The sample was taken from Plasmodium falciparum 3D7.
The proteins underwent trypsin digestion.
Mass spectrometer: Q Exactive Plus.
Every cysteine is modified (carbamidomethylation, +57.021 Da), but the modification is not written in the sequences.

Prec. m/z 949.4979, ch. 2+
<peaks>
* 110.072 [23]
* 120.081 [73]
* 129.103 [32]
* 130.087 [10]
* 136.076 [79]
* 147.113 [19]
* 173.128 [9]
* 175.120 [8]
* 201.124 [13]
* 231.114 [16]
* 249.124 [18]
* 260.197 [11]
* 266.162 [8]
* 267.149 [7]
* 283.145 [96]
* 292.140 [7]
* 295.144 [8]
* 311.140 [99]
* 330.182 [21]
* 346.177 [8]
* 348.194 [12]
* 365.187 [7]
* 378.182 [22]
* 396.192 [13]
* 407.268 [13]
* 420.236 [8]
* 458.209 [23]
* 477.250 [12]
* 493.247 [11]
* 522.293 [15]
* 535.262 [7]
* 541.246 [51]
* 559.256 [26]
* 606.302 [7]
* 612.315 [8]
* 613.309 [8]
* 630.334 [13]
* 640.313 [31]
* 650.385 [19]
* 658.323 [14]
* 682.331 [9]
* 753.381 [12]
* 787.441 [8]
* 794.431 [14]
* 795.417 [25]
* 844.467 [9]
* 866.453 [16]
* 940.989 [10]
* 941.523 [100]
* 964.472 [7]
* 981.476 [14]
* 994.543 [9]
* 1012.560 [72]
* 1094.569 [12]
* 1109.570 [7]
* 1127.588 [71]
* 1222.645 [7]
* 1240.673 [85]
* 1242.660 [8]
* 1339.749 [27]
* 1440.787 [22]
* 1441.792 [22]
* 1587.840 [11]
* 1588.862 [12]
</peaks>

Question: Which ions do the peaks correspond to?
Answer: [(110.072, "imm(H)"), (120.081, "imm(F)"), (129.103, "y1-H2O+"), (130.087, "y1-NH3+"), (136.076, "imm(Y)"), (147.113, "y1+"), (173.128, "int TV-CO"), (201.124, "int TV"), (231.114, "int FT-H2O"), (249.124, "int FT"), (260.197, "y2+"), (266.162, "int HK"), (267.149, "int FF-CO"), (283.145, "a2+"), (292.140, "int PGH"), (295.144, "int FF"), (311.140, "b2+"), (330.182, "int FTV-H2O"), (348.194, "int FTV"), (378.182, "int FFT-H2O"), (396.192, "int FFT"), (407.268, "y3+"), (420.236, "int PGHK"), (458.209, "b3+"), (522.293, "y4+"), (535.262, "int PGHKD"), (541.246, "b4-H2O+"), (559.256, "b4+"), (630.334, "a5+"), (640.313, "b5-H2O+"), (650.385, "y5+"), (658.323, "b5+"), (682.331, "int PGHKDF"), (787.441, "y6+"), (794.431, "y14++"), (844.467, "y7+"), (940.989, "prec-NH3++"), (941.523, "y8+"), (994.543, "y9-H2O+"), (1012.560, "y9+"), (1109.570, "y10-H2O+"), (1127.588, "y10+"), (1240.673, "y11+"), (1339.749, "y12+"), (1440.787, "y13+"), (1441.792, "y13+ 13C")]

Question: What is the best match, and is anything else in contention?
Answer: {"YFFTVIDAPGHKDFIK": "99%"}

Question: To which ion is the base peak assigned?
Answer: Peak at m/z 941.523, assigned y8+: the last 8 residues (PGHKDFIK), charge 1+.

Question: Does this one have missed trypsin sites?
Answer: Missed after K12; count 1.